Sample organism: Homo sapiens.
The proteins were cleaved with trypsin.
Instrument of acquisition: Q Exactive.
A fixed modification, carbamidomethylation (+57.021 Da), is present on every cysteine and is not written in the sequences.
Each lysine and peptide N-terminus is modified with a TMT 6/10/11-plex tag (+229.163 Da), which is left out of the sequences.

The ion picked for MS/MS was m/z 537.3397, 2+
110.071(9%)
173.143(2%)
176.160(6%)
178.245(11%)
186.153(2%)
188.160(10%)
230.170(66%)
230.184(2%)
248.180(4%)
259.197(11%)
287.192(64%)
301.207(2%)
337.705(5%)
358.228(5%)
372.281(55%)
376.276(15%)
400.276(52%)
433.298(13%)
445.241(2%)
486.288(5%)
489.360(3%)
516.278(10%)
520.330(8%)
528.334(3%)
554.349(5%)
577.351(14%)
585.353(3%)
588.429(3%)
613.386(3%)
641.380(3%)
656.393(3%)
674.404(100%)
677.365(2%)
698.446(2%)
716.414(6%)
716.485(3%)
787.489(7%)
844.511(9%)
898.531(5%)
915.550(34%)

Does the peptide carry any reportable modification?
No.

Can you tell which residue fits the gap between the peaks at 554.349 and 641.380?
The distance between the peaks is 87.031, which fits the residue mass of serine (S), 87.032.

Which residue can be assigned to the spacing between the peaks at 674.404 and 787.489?
A gap of 113.085 fits leucine or isoleucine (L/I), residue mass 113.084.

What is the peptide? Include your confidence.
GLPGSGK
Match probability: 99%

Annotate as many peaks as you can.
230.170: intact tag
259.197: a(1)
287.192: b(1)
337.705: y(5)++
372.281: a(2)
376.276: y(1)
400.276: b(2)
433.298: y(2)
520.330: y(3)
528.334: precursor-H2O++
554.349: b(4)
577.351: y(4)
613.386: a(5)
641.380: b(5)
656.393: y(5)-H2O
674.404: y(5)
787.489: y(6)

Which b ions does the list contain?
b1, b2, b4 and b5.

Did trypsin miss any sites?
None present.

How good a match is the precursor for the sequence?
Calculation gives m/z 537.3396, hence an error of +0.2 ppm.